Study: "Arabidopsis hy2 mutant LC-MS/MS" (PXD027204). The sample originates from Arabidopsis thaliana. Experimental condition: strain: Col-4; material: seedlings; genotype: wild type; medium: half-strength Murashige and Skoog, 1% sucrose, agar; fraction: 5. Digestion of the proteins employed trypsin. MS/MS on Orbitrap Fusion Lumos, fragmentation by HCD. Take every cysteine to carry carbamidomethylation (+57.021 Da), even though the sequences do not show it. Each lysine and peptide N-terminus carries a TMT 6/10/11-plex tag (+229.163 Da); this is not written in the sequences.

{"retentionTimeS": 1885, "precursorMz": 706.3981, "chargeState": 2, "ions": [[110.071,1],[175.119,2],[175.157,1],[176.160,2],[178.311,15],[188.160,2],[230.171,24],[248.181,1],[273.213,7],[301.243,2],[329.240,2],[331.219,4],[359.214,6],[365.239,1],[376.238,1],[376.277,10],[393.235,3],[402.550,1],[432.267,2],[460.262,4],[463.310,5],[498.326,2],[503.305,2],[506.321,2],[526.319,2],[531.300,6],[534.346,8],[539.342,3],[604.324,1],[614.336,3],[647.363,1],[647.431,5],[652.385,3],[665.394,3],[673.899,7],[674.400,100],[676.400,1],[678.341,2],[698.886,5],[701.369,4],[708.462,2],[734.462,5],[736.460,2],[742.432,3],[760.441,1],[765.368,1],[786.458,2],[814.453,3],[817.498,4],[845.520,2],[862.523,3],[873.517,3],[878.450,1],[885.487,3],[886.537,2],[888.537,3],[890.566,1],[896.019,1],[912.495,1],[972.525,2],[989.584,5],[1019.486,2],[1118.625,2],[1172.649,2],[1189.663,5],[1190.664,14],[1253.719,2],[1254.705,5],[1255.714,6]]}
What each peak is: 376.277: y1, 463.310: y2, 534.346: y3, 647.431: y4, 734.462: y5, 359.214: b1, 460.262: b2, 531.300: b3, 678.341: b4, 765.368: b5, 878.450: b6, 817.498: y6-CH4SO, 888.537: y7-CH4SO, 989.584: y8-CH4SO, 614.336: b4-CH4SO, 701.369: b5-CH4SO, 814.453: b6-CH4SO, 885.487: b7-CH4SO, 972.525: b8-CH4SO, 331.219: a1, 432.267: a2, 503.305: a3, 674.400: parent-CH4SO^2, 230.171: cleaved tag
Peptide call: ETAM(ox)SIASK, firm, 99%
Modified residues: oxidation on M4; Molecular formula: C54[13C]8H108N12[15N]2O20S; Theoretical neutral mass: 1410.7794 Da; Cleavages seen: 8 of 8; Measured neutral mass: 1410.782 Da